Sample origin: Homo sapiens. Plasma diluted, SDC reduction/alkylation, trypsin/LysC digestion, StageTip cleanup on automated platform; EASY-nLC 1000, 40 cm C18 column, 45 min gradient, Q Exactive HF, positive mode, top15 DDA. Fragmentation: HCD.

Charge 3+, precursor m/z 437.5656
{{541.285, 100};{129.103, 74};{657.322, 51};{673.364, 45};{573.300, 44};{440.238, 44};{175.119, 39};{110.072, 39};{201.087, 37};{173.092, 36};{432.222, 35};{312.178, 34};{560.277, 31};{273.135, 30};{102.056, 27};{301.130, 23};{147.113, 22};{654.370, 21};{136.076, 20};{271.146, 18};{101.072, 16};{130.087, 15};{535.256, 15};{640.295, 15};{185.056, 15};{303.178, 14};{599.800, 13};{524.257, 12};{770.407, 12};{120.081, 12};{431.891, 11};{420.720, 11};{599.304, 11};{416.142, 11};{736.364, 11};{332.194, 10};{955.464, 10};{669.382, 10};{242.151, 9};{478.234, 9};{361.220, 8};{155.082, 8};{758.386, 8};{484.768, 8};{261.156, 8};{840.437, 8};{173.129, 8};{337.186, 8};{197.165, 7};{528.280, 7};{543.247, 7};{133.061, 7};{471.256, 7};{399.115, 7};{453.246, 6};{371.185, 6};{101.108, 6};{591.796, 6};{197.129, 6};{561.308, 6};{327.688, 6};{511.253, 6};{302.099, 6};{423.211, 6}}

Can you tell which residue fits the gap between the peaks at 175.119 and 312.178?
Delta = 137.059; match: histidine (H) (residue mass 137.059).

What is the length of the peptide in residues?
It contains 11 residues.

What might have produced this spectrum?
KLNN(+0.98)GEITQHR - near certain

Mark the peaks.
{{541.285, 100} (y(4));{129.103, 74} (unassigned);{657.322, 51} (b(6));{673.364, 45} (unassigned);{573.300, 44} (unassigned);{440.238, 44} (y(3));{175.119, 39} (y(1));{110.072, 39} (imm H);{201.087, 37} (unassigned);{173.092, 36} (unassigned);{432.222, 35} (unassigned);{312.178, 34} (y(2));{560.277, 31} (b(10)-NH3(2+));{273.135, 30} (unassigned);{102.056, 27} (imm E);{301.130, 23} (unassigned);{147.113, 22} (unassigned);{654.370, 21} (y(5));{136.076, 20} (unassigned);{271.146, 18} (y(4)(2+));{101.072, 16} (imm Q);{130.087, 15} (unassigned);{535.256, 15} (y(9)(2+));{640.295, 15} (b(6)-NH3);{185.056, 15} (unassigned);{303.178, 14} (unassigned);{599.800, 13} (unassigned);{524.257, 12} (y(4)-NH3);{770.407, 12} (b(7));{120.081, 12} (unassigned);{431.891, 11} (p-NH3(3+));{420.720, 11} (y(7)(2+));{599.304, 11} (unassigned);{416.142, 11} (int NN(+0.98)GE);{736.364, 11} (unassigned);{332.194, 10} (unassigned);{955.464, 10} (y(8));{669.382, 10} (unassigned);{242.151, 9} (unassigned);{478.234, 9} (y(8)(2+));{361.220, 8} (unassigned);{155.082, 8} (unassigned);{758.386, 8} (unassigned);{484.768, 8} (unassigned);{261.156, 8} (unassigned);{840.437, 8} (y(7));{173.129, 8} (unassigned);{337.186, 8} (unassigned);{197.165, 7} (unassigned);{528.280, 7} (b(5));{543.247, 7} (unassigned);{133.061, 7} (unassigned);{471.256, 7} (b(4));{399.115, 7} (unassigned);{453.246, 6} (b(4)-H2O);{371.185, 6} (unassigned);{101.108, 6} (a(1));{591.796, 6} (y(10)(2+));{197.129, 6} (unassigned);{561.308, 6} (unassigned);{327.688, 6} (y(5)(2+));{511.253, 6} (b(5)-NH3);{302.099, 6} (int N(+0.98)GE);{423.211, 6} (y(3)-NH3)}